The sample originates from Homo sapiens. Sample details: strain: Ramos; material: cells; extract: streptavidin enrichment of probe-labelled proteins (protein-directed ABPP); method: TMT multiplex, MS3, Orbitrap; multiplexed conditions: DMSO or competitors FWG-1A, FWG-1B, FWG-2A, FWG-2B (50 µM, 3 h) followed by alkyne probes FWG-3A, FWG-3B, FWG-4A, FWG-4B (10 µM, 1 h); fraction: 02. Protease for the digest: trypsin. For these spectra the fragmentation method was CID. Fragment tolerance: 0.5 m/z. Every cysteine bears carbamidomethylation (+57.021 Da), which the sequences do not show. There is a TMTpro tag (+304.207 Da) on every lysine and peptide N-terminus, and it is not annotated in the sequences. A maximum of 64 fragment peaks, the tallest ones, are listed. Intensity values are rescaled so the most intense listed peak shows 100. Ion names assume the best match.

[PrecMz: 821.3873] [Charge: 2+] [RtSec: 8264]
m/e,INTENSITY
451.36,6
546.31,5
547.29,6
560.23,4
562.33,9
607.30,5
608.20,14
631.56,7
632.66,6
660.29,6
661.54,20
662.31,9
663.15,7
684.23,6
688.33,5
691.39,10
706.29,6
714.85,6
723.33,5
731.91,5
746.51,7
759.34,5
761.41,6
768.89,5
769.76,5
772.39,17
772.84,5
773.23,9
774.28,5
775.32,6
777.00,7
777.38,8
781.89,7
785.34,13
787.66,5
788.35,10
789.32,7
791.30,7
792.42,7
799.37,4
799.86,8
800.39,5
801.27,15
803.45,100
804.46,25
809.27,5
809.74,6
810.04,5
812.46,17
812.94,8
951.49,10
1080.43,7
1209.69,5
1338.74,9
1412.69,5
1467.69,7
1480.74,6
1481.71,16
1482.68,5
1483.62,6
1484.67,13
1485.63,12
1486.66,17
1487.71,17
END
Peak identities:
- p-H2O^2, 812.46
- y8, 951.49
- b4, 691.39
- b3, 562.33
- b10, 1338.74
- b11, 1467.69
- b5, 792.42
- y9, 1080.43
- b9, 1209.69
- y5-NH3, 560.23
Top candidate: GAEETSWSGEER
Confidence: probable
Close rivals: -
Modified residues: only the fixed ones | Formula: C62[13C]7H105N17[15N]2O27 | Monoisotopic mass: 1640.7603 Da | Mass error: -0.1 ppm | Cleavages seen: 6 of 11 | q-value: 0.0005 | Source protein: Splicing factor, arginine/serine-rich 19 (SCAF1, Q9H7N4) | Location: 958-969 | Organism: Homo sapiens | Precursor neutral mass: 1640.760 Da